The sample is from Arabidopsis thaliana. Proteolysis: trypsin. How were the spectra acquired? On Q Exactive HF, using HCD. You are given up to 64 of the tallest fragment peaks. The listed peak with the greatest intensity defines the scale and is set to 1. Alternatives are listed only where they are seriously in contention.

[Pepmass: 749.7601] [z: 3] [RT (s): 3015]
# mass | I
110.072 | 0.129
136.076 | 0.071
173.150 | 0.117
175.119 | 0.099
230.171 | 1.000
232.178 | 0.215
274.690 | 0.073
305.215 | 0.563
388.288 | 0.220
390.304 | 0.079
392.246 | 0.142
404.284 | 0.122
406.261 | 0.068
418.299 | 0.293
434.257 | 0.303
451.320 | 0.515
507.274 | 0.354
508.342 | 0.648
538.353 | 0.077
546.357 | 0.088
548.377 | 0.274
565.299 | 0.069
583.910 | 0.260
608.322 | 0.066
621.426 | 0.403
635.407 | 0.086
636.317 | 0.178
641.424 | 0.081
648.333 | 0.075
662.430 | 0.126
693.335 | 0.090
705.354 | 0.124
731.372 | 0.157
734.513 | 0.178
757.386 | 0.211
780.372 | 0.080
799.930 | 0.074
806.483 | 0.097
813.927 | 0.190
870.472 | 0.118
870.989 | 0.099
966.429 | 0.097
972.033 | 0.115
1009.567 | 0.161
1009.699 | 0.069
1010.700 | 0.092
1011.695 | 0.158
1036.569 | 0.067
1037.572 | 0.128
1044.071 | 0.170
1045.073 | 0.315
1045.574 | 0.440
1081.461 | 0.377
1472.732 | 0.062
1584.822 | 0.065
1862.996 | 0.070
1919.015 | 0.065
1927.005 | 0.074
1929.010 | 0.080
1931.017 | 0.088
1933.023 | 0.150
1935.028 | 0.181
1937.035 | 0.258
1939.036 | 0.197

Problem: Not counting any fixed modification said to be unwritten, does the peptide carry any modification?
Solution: Yes, specifically a TMTpro tag on the N-terminus, a TMTpro tag on K9 and a TMTpro tag on K13.

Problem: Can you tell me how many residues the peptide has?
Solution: Its length is 13 residues.

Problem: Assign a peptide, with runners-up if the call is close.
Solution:
* [TMTpro]-SDEGSGEDK[TMTpro]LLGK[TMTpro], confident, 99%

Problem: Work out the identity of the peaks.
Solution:
- whole tag, 305.215
- b1, 392.246
- y1, 451.320
- b2, 507.274
- y2, 508.342
- y5(2+), 583.910
- a3, 608.322
- y3, 621.426
- b3, 636.317
- y6(2+), 641.424
- b4, 693.335
- y4, 734.513
- b9(2+), 757.386
- b5, 780.372
- y10(2+), 806.483
- b10(2+), 813.927
- b11(2+), 870.472
- b7, 966.429
- b8, 1081.461

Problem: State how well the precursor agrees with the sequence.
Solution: The error is +0.4 ppm relative to the theoretical m/z of 749.7598.

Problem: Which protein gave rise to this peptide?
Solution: SLH domain-containing protein (AN1_LOCUS23128, A0A654G3J9), residues 173 to 185; it is shared, with other genes numbering 5.

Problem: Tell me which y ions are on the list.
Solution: y1, y2, y3, y4, y5, y6 and y10.

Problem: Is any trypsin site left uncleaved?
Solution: Number missed: 1, directly after K9.